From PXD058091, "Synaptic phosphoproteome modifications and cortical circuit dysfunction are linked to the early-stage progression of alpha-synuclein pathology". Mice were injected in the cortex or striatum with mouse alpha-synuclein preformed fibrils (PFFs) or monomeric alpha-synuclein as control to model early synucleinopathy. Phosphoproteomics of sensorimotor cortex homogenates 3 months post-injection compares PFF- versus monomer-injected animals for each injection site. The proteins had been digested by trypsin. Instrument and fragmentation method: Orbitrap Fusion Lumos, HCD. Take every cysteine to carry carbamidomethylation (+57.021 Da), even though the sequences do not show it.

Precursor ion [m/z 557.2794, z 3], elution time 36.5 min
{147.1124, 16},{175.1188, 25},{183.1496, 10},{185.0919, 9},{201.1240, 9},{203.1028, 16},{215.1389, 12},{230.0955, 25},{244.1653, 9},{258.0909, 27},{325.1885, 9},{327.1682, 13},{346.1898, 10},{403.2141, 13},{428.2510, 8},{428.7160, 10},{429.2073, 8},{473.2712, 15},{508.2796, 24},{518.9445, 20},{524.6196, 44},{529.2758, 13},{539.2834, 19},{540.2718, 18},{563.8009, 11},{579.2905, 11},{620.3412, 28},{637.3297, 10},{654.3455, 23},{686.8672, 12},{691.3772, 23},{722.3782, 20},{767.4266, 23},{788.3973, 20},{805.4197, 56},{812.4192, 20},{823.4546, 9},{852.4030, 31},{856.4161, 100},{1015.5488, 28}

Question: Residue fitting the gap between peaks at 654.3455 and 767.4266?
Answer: The observed gap, 113.0811, agrees with the residue mass of leucine or isoleucine (L/I), 113.0841.

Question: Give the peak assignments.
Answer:
y1: 147.1124
b4: 428.2510
b6: 654.3455
b7: 767.4266
y4-98: 473.2712
y5-98: 620.3412
y6-98: 691.3772
y6-98^2+: 346.1898
y7-98: 805.4197
y7-98^2+: 403.2141
y9-98: 1015.5488
y9-98^2+: 508.2796
y12-98^2+: 686.8672
y13-98^2+: 722.3782
b5-18: 539.2834
b5-17: 540.2718
b6-17: 637.3297
prec-98^3+: 524.6196
int(PLN): 325.1885

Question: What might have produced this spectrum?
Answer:
1. KAVEEPLNAFKES(ph)K [0.99]

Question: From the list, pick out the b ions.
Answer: b4, b6 and b7.

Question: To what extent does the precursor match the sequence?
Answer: The mass error is +2.4 ppm, as the calculated m/z is 557.2781.